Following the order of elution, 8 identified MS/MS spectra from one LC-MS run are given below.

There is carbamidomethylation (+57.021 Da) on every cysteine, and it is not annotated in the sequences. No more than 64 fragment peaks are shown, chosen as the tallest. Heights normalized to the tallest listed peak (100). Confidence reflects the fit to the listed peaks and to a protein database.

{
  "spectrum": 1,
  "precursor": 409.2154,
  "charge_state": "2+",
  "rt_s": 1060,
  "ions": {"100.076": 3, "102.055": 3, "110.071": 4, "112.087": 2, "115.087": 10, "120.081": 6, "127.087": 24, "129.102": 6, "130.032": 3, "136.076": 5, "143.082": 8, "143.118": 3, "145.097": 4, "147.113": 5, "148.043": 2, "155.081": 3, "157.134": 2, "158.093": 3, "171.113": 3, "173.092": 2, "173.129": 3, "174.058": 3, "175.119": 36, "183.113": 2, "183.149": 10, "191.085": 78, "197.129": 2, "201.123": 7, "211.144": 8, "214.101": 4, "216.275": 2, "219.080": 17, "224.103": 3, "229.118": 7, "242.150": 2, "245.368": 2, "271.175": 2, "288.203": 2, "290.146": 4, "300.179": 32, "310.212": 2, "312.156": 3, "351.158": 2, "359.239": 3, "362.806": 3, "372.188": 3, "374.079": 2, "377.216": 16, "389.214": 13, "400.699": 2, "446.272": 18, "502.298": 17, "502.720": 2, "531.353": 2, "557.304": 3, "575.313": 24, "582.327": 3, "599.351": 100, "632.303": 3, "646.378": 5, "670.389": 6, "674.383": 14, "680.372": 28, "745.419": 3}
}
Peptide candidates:
1) M(ox)APLVDR (confidence 99%)
Cleavages seen: 6 of 6
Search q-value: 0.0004
Fragment matches: 599.351 is y5, 191.085 is a2, 175.119 is y1, 300.179 is y5 2+, 502.298 is y4, 219.080 is b2, 377.216 is parent-CH4SO 2+, 389.214 is y3, 183.149 is int PL-CO, 211.144 is int PL, 670.389 is y6, 290.146 is y2, 158.093 is y1-NH3, 582.327 is y5-NH3, 372.188 is y3-NH3, 155.081 is b2-CH4SO, 112.087 is Imm-R-NH3, 310.212 is int PLV, 400.699 is parent-NH3 2+

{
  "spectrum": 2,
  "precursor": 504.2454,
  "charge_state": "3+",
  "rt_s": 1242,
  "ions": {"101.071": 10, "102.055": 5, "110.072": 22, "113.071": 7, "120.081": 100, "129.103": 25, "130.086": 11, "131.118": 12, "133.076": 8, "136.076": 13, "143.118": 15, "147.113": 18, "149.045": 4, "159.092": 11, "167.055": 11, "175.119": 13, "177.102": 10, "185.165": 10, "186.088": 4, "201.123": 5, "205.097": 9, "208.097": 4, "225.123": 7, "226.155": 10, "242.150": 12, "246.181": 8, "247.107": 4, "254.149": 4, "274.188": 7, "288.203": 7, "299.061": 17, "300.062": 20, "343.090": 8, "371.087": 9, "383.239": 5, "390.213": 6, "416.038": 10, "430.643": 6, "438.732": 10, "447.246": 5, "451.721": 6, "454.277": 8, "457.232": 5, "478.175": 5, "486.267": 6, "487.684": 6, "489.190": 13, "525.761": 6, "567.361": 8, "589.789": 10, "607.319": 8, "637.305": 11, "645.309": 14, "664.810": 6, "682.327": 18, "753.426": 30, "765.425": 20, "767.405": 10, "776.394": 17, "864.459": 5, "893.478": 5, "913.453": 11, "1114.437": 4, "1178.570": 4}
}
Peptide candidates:
1) FGQGAHHGLSEGWK (confidence 99%)
Cleavages seen: 8 of 13
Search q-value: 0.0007
Fragment matches: 120.081 is Imm-F, 129.103 is y1-H2O, 110.072 is Imm-H, 682.327 is y13 2+, 147.113 is y1, 776.394 is y7, 645.309 is y12-NH3 2+, 159.092 is Imm-W, 130.086 is y1-NH3, 913.453 is y8, 101.071 is Imm-Q, 589.789 is y11 2+, 177.102 is a2, 205.097 is b2, 390.213 is y3, 525.761 is y9 2+, 102.055 is Imm-E, 457.232 is y8 2+, 1178.570 is y11

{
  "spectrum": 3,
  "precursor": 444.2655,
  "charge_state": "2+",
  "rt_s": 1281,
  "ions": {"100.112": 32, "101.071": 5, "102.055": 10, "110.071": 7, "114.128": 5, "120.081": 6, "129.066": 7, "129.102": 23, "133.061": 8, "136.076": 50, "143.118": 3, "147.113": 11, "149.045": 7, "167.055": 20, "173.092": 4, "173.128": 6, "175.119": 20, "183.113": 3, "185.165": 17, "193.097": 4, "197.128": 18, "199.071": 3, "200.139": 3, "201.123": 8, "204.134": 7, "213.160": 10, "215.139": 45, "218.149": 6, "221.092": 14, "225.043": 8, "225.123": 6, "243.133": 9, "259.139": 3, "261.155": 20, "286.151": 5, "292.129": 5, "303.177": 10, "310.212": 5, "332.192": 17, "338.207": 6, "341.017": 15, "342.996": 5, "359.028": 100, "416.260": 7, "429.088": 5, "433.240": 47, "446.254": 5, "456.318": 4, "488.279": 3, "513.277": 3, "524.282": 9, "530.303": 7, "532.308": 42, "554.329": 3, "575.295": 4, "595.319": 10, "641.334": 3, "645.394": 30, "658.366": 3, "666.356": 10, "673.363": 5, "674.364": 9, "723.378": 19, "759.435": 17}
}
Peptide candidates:
1) EIIVTAGGK (confidence 99%)
Cleavages seen: 7 of 8
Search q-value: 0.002
Fragment matches: 433.240 is y5, 215.139 is a2, 532.308 is y6, 645.394 is y7, 129.102 is y1-H2O, 261.155 is y3, 332.192 is y4, 147.113 is y1, 102.055 is a1, 243.133 is b2, 204.134 is y2, 338.207 is b3-H2O, 225.123 is b2-H2O
Probably mixed in: KLTISEQNIQR (3+, m/z 443.92): 175.119 is y1, 303.177 is y2, 416.260 is y3, 456.318 is b4, 530.303 is y4, 658.366 is y5

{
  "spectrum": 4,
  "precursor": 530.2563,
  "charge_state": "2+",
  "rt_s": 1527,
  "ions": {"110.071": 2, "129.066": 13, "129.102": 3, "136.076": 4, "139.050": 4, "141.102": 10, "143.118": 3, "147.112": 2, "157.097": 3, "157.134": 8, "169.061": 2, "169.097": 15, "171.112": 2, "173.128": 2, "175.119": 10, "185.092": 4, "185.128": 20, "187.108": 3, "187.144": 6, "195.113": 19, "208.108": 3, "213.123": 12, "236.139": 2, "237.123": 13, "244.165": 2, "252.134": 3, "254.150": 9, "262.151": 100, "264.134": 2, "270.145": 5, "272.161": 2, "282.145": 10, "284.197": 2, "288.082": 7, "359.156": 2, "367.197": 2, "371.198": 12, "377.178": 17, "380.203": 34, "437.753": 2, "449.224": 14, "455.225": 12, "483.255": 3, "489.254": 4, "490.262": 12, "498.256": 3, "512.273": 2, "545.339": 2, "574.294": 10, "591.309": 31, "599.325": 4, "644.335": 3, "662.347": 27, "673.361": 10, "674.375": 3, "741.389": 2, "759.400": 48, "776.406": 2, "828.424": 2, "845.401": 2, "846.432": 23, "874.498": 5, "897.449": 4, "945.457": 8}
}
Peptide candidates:
1) GDDVVGGLGDR (confidence 90%)
Cleavages seen: 4 of 10
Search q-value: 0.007
Fragment matches: 574.294 is y6, 673.361 is y7, 175.119 is y1, 288.082 is b3

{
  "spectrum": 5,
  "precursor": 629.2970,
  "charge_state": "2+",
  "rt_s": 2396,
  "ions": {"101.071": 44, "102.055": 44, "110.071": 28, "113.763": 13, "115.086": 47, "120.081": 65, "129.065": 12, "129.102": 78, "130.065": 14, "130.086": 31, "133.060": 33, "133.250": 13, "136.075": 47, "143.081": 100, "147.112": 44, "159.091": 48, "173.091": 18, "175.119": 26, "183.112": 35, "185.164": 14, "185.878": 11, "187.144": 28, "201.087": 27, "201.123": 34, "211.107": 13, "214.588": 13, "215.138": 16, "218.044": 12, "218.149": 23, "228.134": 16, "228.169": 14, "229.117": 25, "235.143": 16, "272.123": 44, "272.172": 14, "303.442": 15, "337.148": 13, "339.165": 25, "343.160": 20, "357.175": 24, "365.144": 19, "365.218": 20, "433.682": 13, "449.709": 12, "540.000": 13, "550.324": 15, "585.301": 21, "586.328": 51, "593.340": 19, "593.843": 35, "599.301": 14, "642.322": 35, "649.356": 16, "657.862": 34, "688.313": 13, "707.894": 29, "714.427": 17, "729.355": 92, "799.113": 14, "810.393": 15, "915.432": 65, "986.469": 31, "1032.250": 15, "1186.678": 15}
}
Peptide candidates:
1) AAEAWSGGYFAK (confidence 99%)
Cleavages seen: 9 of 11
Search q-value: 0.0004
Fragment matches: 143.081 is b2, 729.355 is y7, 129.102 is y1-H2O, 120.081 is Imm-F, 915.432 is y8, 159.091 is Imm-W, 115.086 is a2, 136.075 is Imm-Y, 147.112 is y1, 272.123 is b3, 102.055 is Imm-E, 642.322 is y6, 201.123 is y2-NH3, 986.469 is y9, 130.086 is y1-NH3, 201.087 is int AE, 218.149 is y2, 585.301 is y5, 365.218 is y3, 343.160 is b4, 365.144 is int SGGY, 173.091 is int AE-CO, 449.709 is y8-NH3 2+

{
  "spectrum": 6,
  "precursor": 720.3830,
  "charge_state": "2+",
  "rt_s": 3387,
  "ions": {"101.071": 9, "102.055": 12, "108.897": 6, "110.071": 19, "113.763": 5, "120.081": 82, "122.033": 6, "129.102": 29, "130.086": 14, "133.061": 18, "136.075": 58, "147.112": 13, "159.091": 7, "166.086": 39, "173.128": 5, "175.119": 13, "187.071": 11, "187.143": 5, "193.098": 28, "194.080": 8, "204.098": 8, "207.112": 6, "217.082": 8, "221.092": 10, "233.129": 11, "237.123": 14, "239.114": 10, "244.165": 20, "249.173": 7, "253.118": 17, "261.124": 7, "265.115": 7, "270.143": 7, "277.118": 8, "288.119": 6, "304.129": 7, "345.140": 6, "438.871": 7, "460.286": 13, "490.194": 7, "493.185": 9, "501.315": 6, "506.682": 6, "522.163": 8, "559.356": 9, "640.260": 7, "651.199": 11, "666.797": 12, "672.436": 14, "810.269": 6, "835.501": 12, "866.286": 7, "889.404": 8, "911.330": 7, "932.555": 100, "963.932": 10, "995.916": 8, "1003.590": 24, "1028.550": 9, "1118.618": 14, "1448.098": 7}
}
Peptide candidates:
1) GYTDAPYLVLATR (confidence 99%)
Cleavages seen: 9 of 12
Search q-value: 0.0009
Fragment matches: 932.555 is y8, 136.075 is Imm-Y, 193.098 is a2, 1003.590 is y9, 1118.618 is y10, 672.436 is y6, 460.286 is y4, 175.119 is y1, 835.501 is y7, 221.092 is b2, 559.356 is y5, 304.129 is b3-H2O, 490.194 is b5-H2O, 288.119 is int TDA

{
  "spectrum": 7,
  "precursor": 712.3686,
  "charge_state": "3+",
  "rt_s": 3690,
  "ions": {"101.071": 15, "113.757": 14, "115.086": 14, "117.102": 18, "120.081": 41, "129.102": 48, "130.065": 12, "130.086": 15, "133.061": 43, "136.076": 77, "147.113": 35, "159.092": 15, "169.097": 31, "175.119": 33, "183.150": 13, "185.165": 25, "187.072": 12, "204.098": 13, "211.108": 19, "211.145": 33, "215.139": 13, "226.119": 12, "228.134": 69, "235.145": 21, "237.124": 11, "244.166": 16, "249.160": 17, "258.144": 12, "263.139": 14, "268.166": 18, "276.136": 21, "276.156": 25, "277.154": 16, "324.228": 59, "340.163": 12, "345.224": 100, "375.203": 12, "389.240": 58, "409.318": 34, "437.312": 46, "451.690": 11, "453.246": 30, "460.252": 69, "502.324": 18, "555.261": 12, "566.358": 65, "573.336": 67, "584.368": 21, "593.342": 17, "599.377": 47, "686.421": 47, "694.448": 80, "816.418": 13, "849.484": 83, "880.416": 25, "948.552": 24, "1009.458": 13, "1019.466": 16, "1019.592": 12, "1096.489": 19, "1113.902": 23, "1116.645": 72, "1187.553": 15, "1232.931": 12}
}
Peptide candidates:
1) VQFQSGGNNSPAVYLLDGLR (confidence 99%)
Cleavages seen: 11 of 19
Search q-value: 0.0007
Fragment matches: 345.224 is y3, 849.484 is y7, 136.076 is Imm-Y, 1116.645 is y10, 228.134 is b2, 460.252 is y4, 573.336 is y5, 686.421 is y6, 120.081 is Imm-F, 175.119 is y1, 169.097 is int PA, 948.552 is y8, 235.145 is int VY-CO, 276.136 is int QF, 211.108 is b2-NH3, 268.166 is int PAV, 249.160 is int YL-CO, 277.154 is int YL, 1187.553 is b12, 101.071 is Imm-Q, 263.139 is int VY, 1019.592 is y9, 375.203 is b3

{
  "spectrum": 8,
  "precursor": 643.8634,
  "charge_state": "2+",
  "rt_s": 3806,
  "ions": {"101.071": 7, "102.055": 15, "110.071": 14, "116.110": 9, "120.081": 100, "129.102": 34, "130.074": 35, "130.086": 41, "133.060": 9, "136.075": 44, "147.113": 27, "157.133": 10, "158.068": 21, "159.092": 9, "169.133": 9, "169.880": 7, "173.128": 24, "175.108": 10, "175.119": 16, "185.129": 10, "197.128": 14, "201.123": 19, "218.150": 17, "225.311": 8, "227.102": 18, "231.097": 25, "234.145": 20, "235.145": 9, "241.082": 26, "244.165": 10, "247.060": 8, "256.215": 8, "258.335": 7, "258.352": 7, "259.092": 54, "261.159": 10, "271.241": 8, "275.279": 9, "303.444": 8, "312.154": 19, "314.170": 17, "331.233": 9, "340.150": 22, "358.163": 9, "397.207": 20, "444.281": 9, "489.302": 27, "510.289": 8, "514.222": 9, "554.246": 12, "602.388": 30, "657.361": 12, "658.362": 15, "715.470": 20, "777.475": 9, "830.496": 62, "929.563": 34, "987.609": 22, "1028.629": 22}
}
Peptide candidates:
1) EEVVDLIGTLAK (confidence 99%)
Cleavages seen: 9 of 11
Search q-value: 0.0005
Fragment matches: 830.496 is y8, 259.092 is b2, 130.086 is y1-NH3, 129.102 is y1-H2O, 929.563 is y9, 602.388 is y6, 147.113 is y1, 489.302 is y5, 241.082 is b2-H2O, 231.097 is a2, 340.150 is b3-H2O, 1028.629 is y10, 715.470 is y7, 201.123 is y2-NH3, 314.170 is int VVD, 218.150 is y2, 102.055 is a1, 554.246 is b5-H2O, 185.129 is int LA, 157.133 is int LA-CO, 358.163 is b3, 331.233 is y3

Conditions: Species in the dataset: Homo sapiens and Mycobacterium tuberculosis H37Rv. Recorded for this sample: material: exhaled breath condensate; extract: total protein, trypsin digest. Digestion enzyme: trypsin. Instrument: Q Exactive HF-X.